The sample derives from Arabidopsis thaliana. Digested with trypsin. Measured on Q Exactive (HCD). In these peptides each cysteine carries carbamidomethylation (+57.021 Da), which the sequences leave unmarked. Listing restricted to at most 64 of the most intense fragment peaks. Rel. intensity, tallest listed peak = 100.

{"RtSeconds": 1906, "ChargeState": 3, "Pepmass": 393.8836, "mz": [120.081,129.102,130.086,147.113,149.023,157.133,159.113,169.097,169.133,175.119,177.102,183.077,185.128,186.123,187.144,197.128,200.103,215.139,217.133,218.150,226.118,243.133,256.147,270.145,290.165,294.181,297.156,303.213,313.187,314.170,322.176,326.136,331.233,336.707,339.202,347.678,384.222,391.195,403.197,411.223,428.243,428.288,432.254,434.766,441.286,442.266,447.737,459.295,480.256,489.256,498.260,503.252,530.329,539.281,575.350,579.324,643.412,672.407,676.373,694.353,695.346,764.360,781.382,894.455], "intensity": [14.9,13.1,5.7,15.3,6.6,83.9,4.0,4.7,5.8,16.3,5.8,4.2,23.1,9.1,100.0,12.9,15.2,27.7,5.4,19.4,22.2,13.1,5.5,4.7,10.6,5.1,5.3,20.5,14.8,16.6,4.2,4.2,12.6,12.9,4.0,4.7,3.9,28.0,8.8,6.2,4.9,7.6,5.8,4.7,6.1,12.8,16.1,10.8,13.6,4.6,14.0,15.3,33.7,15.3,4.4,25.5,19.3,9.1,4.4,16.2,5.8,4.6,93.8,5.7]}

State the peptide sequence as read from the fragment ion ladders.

Neutral mass 1178.629 Da (precursor m/z 393.8836, 3+).

Stepping through the y ions from the C-terminus, beginning from water plus a proton (19.018):
y1 175.119: +156.101 = R
y2 303.213: +128.094 = K
y3 432.254: +129.041 = E
y4 579.324: +147.070 = F
y5 694.353: +115.029 = D
y6 781.382: +87.029 = S
Remaining mass between the last y ion and MH+: 398.25 = a stretch that the mass alone does not identify

Putting the steps together: <398.25>SDFEKR. This is not a full sequence.

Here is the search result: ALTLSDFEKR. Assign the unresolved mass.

398.25: ALTL, 398.253 by calculation
Peptide mass: 1178.630 Da (calculated).

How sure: almost certain, 99%
Annotated peaks:
mz,ion
175.119,y1
303.213,y2
432.254,y3
579.324,y4
290.165,y4^2+
694.353,y5
347.678,y5^2+
781.382,y6
391.195,y6^2+
447.737,y7^2+
498.260,y8^2+
185.128,b2
764.360,y6-NH3
489.256,y8-H2O^2+
157.133,a2
187.144,int. LT-CO
197.128,int. LT-H2O
215.139,int. LT
120.081,immonium F